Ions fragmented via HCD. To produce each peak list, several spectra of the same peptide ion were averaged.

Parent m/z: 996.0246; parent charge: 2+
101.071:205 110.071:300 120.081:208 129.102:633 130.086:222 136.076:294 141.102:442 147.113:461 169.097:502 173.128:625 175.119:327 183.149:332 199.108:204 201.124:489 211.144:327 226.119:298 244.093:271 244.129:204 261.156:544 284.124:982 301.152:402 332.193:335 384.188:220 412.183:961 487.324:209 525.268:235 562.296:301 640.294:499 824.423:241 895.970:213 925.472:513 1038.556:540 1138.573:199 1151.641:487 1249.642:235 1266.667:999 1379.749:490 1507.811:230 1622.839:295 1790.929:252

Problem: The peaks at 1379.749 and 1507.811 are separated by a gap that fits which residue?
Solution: Subtraction gives 128.062, which matches the residue mass of glutamine (Q) (128.059).

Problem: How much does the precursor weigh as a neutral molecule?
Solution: 1990.035 Da; that is (m/z − 1.00728) times 2.

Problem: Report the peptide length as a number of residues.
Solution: Length: 20 residues.

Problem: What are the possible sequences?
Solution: VTPADQIDIITGALAGTANK with a sodium ion in place of a proton (+21.982 Da); the site is not settled, 99%

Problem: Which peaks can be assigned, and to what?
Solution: 1266.667: y13+, 284.124: int PAD, 412.183: int PADQ, 173.128: a2+, 1038.556: y11+, 925.472: y10+, 169.097: y1+, 640.294: int PADQID, 1379.749: y14+, 201.124: b2+, 1151.641: y12+, 301.152: int AGTA, 1622.839: y16+, 1790.929: y18+, 824.423: y9+, 1249.642: y13-NH3+, 525.268: int PADQI, 1507.811: y15+, 895.970: y18++, 101.071: imm Q